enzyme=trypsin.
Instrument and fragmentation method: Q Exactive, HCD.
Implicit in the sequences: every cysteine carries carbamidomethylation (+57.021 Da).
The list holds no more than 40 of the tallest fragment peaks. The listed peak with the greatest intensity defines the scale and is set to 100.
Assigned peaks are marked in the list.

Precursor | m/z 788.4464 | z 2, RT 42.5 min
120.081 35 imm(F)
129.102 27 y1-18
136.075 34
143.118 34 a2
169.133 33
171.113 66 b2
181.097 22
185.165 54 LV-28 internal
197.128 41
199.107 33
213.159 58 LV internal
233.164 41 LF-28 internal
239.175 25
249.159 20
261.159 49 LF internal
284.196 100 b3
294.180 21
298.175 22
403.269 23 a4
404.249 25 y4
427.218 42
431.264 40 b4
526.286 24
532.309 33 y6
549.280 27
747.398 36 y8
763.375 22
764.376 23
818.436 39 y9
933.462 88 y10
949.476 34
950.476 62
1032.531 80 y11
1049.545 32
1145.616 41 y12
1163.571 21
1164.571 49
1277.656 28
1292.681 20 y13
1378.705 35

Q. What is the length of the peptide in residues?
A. 16 amino acid residues.

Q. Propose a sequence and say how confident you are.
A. GILFLVDASQGAGSIK (0.90)
Likely co-fragmented peptide: VPTLDVSVVDLTCR/2 at m/z 787.41, with b2 197.13, b3 298.18, b5 526.29, y4 549.28, y6 763.38, y8 949.48, y10 1163.57